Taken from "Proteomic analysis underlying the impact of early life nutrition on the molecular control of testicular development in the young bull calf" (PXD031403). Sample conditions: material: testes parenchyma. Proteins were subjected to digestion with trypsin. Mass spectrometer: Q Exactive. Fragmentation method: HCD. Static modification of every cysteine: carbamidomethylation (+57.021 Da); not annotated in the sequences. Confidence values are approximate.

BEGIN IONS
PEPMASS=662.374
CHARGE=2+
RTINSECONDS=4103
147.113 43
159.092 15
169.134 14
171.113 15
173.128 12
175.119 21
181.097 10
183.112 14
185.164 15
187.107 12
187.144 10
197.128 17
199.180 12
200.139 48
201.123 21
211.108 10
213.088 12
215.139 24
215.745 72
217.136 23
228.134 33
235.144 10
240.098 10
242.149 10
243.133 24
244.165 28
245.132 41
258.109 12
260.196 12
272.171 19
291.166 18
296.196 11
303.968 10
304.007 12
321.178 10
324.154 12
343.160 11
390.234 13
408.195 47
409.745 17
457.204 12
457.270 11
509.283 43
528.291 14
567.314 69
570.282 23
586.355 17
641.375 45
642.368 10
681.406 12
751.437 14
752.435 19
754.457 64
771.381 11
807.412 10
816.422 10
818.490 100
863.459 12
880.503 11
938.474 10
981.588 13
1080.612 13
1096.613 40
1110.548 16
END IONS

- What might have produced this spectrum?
  NLDNIILQQPR
Assignment confidence: confident, 99%
Other candidates: none in contention

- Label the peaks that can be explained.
  - 175.119: y1
- 200.139: a2
- 211.108: b2-NH3
- 228.134: b2
- 272.171: y2
- 343.160: b3
- 457.204: b4
- 528.291: y4
- 570.282: b5
- 641.375: y5
- 754.457: y6
- 981.588: y8
- 1096.613: y9

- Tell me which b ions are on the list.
  b2, b3, b4 and b5.

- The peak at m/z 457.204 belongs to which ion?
  m/z 457.204 is identified as b4, representing the first 4 residues (NLDN), charge 1+.